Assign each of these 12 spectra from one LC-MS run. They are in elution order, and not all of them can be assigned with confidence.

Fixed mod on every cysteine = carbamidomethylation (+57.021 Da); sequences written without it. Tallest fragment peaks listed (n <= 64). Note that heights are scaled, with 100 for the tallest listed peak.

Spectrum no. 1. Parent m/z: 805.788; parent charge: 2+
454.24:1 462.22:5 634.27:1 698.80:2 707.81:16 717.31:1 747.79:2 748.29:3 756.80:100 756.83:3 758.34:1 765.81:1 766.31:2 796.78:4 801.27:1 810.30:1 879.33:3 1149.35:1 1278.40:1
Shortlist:
- RVES[+79.9663]EES[+79.9663]GDEEGK | fairly confident
Cleavages seen: 4 of 12 | Measured neutral mass: 1609.561 Da
Ion assignments: b4-98 454.24, y4 462.22, y6 634.27, precursor-98^2+ 756.80, precursor-18^2+ 796.78, y7 801.27, b6 810.30, b7-98 879.33, b9 1149.35, b10 1278.40

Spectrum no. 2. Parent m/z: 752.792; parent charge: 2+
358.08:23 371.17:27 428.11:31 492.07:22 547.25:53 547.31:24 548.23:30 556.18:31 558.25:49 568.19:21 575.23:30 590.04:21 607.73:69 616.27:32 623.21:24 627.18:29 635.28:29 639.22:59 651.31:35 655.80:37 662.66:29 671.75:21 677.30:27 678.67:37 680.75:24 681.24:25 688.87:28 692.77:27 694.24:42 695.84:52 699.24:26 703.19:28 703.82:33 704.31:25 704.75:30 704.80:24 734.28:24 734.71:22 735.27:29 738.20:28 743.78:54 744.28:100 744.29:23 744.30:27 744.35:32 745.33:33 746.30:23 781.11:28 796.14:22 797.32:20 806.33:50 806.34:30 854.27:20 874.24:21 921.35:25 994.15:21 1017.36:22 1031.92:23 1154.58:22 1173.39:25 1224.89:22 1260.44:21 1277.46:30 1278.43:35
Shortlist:
- QVNY[+79.9663]NDGSQEDR | fairly confident
Cleavages seen: 3 of 11 | Measured neutral mass: 1503.569 Da
Ion assignments: y4 547.25, b4-17 568.19, y5-18 616.27, y10^2+ 639.22, b5-18 681.24, b5 699.24, precursor-18^2+ 743.78, precursor-17^2+ 744.28, y7 806.33, b7-17 854.27, y10-17 1260.44, y10 1277.46

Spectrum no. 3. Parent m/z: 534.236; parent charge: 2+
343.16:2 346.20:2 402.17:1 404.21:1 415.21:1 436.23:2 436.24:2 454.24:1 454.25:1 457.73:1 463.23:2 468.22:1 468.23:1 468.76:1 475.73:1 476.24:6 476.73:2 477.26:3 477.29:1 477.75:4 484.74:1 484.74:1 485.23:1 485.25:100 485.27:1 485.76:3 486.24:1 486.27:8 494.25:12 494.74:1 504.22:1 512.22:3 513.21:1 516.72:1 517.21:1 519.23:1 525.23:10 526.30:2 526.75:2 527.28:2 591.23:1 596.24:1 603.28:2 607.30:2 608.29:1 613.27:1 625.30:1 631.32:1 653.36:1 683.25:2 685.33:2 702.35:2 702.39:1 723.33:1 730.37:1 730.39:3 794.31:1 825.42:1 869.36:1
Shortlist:
- [-17.0265]-QRVSGNTS[+79.9663]R | tentative
- [-17.0265]-QRVSGNT[+79.9663]SR | doubtful
- [-17.0265]-QRVS[+79.9663]GNTSR | doubtful
The fragments leave the site open.
Measured neutral mass: 1066.457 Da
Ion assignments for the first candidate: b4-18 436.23, b4 454.24, precursor-98^2+ 485.25, precursor-18^2+ 525.23, y6-98 603.28, b6-18 607.30, b6-17 608.29, b6 625.30, y6-18 683.25, y7-98 702.35

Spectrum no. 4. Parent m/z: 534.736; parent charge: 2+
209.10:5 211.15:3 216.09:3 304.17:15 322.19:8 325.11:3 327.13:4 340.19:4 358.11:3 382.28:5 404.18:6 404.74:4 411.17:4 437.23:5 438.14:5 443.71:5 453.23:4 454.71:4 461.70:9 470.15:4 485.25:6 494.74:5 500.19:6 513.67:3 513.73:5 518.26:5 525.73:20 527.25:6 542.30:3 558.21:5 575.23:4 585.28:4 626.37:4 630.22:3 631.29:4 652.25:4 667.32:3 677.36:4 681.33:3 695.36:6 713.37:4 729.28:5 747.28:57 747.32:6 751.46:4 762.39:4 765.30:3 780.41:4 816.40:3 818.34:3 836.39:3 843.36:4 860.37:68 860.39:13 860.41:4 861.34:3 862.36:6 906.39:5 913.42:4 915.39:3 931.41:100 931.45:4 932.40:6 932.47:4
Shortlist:
- HALSY[+79.9663]NQR | fairly confident
Cleavages seen: 4 of 7 | Measured neutral mass: 1067.457 Da
Ion assignments: b2 209.10, b3-18 304.17, b3 322.19, precursor-18^2+ 525.73, b5 652.25, y5-18 729.28, y5 747.28, y6 860.37, y7 931.41

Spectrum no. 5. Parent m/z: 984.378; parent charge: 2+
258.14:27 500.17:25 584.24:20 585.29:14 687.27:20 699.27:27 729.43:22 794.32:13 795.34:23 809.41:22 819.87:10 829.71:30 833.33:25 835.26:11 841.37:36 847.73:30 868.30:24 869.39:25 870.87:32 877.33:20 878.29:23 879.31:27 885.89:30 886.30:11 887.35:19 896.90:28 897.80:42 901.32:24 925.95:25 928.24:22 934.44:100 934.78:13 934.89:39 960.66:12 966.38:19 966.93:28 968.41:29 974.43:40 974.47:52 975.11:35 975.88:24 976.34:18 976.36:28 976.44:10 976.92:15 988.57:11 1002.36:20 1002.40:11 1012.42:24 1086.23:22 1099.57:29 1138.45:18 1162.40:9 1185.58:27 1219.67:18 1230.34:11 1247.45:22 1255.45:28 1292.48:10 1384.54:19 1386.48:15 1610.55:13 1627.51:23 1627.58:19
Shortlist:
- IVQY[+79.9663]ECEGDTCQEEK | fairly confident
Cleavages seen: 6 of 14 | Measured neutral mass: 1966.741 Da
Ion assignments: y2-18 258.14, b4 584.24, y6 794.32, y13^2+ 878.29, y8 966.38, b7 1002.36, y10 1255.45, y12 1627.51

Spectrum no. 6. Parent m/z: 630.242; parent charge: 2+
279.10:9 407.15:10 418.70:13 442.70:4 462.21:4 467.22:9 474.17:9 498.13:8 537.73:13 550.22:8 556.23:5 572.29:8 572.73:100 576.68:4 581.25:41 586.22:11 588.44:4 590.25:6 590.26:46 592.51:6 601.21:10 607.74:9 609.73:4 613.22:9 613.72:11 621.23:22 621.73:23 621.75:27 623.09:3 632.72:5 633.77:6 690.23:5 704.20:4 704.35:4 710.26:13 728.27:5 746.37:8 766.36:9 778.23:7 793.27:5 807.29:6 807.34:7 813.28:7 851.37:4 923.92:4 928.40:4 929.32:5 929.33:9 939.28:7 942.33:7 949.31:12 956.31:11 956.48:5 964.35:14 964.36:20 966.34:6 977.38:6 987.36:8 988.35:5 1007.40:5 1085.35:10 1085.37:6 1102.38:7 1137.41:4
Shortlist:
- DYDRY[+79.9663]YER | fairly confident
- DYDRYY[+79.9663]ER | doubtful
The fragments leave the site open.
Cleavages seen: 6 of 7 | Measured neutral mass: 1258.469 Da
Ion assignments for the first candidate: b2 279.10, y3 467.22, b4 550.22, y7^2+ 572.73, precursor-98^2+ 581.25, precursor-18^2+ 621.23, precursor-17^2+ 621.73, y4 710.26, b5 793.27, b6-17 939.28, b6 956.31, y6-17 964.36, b7 1085.37

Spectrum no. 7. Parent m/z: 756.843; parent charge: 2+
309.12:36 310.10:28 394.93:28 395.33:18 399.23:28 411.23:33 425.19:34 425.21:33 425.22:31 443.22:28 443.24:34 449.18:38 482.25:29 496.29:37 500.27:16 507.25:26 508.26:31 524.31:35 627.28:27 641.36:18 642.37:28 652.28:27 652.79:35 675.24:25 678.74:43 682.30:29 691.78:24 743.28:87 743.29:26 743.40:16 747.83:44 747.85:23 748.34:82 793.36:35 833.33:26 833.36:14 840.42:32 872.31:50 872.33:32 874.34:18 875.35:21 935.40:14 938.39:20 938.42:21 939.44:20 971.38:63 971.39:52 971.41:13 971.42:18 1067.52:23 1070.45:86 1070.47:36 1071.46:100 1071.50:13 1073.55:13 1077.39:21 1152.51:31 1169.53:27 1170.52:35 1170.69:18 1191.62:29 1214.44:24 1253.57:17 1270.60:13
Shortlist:
- NQTVVVEY[+79.9663]THDK | fairly confident
Cleavages seen: 5 of 11 | Measured neutral mass: 1511.671 Da
Ion assignments: b4-18 425.22, b4 443.22, y10-17^2+ 627.28, b6 641.36, y5 743.28, precursor-18^2+ 747.83, precursor-17^2+ 748.34, y6 872.31, y7 971.38, y8 1070.45, y8 isotope 1071.46, y9-17 1152.51, y9 1169.53

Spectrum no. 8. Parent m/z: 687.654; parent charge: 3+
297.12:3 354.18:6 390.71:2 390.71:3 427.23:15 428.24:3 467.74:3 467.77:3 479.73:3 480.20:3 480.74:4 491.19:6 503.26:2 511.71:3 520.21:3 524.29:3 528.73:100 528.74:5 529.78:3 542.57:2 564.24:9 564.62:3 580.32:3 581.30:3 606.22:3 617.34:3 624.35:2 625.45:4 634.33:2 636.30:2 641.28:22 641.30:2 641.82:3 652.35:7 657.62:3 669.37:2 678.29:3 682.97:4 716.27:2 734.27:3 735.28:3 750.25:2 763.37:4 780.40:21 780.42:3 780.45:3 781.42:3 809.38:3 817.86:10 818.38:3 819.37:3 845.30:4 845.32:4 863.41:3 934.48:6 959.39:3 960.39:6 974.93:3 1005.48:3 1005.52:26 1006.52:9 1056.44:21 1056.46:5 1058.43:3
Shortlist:
- IGQQPQQPGAPPQQDY[+79.9663]TK | fairly confident
Cleavages seen: 10 of 17 | Measured neutral mass: 2059.940 Da
Ion assignments: QQP internal 354.18, b4 427.23, y7^2+ 480.20, y3 491.19, y8-17^2+ 520.21, b5 524.29, y8^2+ 528.73, y9^2+ 564.24, y4 606.22, a6 624.35, b6-18 634.33, y11^2+ 641.28, b6 652.35, y5-18 716.27, y5 734.27, b7-17 763.37, b7 780.40, y14^2+ 817.86, y6-17 845.30, b9 934.48, y7 959.39, b10 1005.52, y8 1056.44

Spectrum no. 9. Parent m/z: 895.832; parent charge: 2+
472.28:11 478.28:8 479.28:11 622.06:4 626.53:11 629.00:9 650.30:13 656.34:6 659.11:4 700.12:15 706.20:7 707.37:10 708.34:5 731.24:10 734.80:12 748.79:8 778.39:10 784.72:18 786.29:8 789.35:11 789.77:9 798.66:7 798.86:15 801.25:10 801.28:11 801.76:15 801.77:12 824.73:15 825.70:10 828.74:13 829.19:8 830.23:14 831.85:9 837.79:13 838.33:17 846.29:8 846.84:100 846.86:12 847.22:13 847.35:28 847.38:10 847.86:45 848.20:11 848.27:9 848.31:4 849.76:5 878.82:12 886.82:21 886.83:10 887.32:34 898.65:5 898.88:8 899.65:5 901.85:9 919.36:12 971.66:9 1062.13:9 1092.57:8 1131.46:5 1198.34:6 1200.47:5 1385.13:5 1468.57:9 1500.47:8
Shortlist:
- HSGPNS[+79.9663]ADS[+79.9663]ANDGFVR | leaning
- HS[+79.9663]GPNSADS[+79.9663]ANDGFVR | doubtful
The fragments leave the site open.
Measured neutral mass: 1789.649 Da
Ion assignments for the first candidate: y4 478.28, b7 731.24, y14-98^2+ 734.80, y7 778.39, b8 846.29, precursor-98^2+ 846.84, precursor-18^2+ 886.82, precursor-17^2+ 887.32, y10 1131.46, b11 1198.34, y11-98 1200.47, y14-98 1468.57, b14-17 1500.47

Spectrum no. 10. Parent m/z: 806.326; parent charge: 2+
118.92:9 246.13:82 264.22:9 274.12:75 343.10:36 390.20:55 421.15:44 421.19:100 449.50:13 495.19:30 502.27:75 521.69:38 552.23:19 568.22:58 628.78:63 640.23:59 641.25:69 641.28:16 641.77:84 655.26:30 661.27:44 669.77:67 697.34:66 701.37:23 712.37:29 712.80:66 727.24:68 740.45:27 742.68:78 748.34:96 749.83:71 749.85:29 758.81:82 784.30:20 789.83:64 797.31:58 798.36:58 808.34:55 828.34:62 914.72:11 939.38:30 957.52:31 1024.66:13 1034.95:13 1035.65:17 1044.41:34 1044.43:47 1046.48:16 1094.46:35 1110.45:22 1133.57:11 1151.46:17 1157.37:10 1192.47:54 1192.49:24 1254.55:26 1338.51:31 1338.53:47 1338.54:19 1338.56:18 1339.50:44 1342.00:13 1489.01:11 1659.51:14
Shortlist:
- CIFM[+15.9949]SETQSSPT[+79.9663]K | tentative
- CIFM[+15.9949]SETQSS[+79.9663]PTK | tentative
- CIFM[+15.9949]SETQS[+79.9663]SPTK | doubtful
The fragments leave the site open.
Measured neutral mass: 1610.637 Da
Ion assignments for the first candidate: a2 246.13, b2 274.12, b3 421.19, y4-17 495.19, b4 568.22, b5 655.26, y11^2+ 669.77, b6 784.30, precursor-18^2+ 797.31, y7 828.34, y8-18 939.38, y9 1044.43, y11 1338.53

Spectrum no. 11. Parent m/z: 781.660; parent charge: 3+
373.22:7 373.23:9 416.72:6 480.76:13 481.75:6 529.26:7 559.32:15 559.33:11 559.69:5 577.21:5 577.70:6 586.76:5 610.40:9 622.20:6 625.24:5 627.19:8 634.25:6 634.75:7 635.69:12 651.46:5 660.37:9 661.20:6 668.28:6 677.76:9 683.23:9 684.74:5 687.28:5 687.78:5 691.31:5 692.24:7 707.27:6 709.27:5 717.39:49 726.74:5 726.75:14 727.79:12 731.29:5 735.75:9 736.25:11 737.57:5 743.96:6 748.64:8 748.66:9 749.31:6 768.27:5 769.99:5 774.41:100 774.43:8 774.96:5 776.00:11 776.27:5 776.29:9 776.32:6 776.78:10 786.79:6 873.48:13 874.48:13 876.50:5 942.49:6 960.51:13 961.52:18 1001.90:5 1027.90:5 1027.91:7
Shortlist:
- RTSS[+79.9663]TCS[+79.9663]NESLSVGGTSVTPR | doubtful
- RTS[+79.9663]STCS[+79.9663]NESLSVGGTSVTPR | doubtful
- RTSSTCS[+79.9663]NES[+79.9663]LSVGGTSVTPR | doubtful
- RTSS[+79.9663]TCSNES[+79.9663]LSVGGTSVTPR | doubtful
The fragments leave the site open.
Measured neutral mass: 2341.958 Da
Ion assignments for the first candidate: y3 373.22, y10^2+ 480.76, y5 559.32, b10^2+ 635.69, y6 660.37, b11-18^2+ 683.23, b11^2+ 692.24, y7 717.39, b12-18^2+ 726.74, b12^2+ 735.75, b12^2+ isotope 736.25, y8 774.41, b13-18^2+ 776.29, b13-17^2+ 776.78, y9 873.48, y9 isotope 874.48, y10-18 942.49, y10 960.51, b19-17^2+ 1027.90

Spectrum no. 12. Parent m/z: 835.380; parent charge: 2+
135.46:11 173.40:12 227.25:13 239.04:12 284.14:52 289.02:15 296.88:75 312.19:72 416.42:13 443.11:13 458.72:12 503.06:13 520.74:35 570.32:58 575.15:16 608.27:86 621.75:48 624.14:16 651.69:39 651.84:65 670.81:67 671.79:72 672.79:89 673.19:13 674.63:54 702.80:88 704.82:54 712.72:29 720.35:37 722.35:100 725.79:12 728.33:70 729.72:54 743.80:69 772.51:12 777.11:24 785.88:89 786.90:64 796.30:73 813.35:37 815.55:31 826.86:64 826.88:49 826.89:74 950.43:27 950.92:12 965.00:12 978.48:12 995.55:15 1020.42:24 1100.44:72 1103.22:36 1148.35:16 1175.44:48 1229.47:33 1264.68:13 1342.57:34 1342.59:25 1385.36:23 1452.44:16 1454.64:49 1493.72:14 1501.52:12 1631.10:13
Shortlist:
- NTLIQY[+79.9663]HSIEEDK | fairly confident
Cleavages seen: 5 of 12 | Measured neutral mass: 1668.745 Da
Ion assignments: b5 570.32, b11^2+ 704.82, y6 720.35, b6 813.35, precursor-17^2+ 826.86, b7 950.43, b8-17 1020.42, y8 1100.44, y11 1454.64

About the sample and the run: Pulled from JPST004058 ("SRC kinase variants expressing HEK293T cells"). The sample was prepared from Homo sapiens. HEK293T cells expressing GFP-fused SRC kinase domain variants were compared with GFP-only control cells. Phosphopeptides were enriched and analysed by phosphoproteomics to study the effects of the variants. Proteins were cut into peptides with trypsin.